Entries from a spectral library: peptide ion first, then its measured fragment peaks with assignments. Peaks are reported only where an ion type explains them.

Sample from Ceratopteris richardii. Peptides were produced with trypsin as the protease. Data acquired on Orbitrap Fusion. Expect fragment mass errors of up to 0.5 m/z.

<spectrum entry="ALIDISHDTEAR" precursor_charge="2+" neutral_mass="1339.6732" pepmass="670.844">
<moz>246.12 298.12 413.36 498.23 578.60 591.11 635.62 662.01 728.25 729.25 797.37 815.33 816.28 865.51 928.41 966.52 1043.50 1095.52 1156.55 1166.60</moz>
<rel>303 118 196 172 572 313 314 1000 465 146 139 565 220 96 149 97 270 340 93 165</rel>
<assignment>"y2" "b3" "b4" "a5" "y10^2+" "y5" "y11^2+" "precursor-18^2+" "y6" "y6 isotope" "y7-18" "y7" "y7 isotope" "b8" "y8" "b9" "y9" "b10" "y10" "b11"</assignment>
</spectrum>
Chance of being right: 99%

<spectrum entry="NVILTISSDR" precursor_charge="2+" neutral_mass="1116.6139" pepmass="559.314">
<moz>185.99 213.99 327.06 439.99 464.00 465.18 541.22 542.21 549.82 577.09 636.27 654.18 678.15 679.07 741.32 791.17 904.28 905.28</moz>
<rel>121 211 403 348 535 122 582 200 1000 253 219 164 461 209 188 577 918 539</rel>
<assignment>"a2" "b2" "b3" "b4" "y4" "y4 isotope" "b5" "b5 isotope" "precursor-18^2+" "y5" "b6-18" "b6" "y6" "y6 isotope" "b7" "y7" "y8" "y8 isotope"</assignment>
</spectrum>
Chance of being right: 99%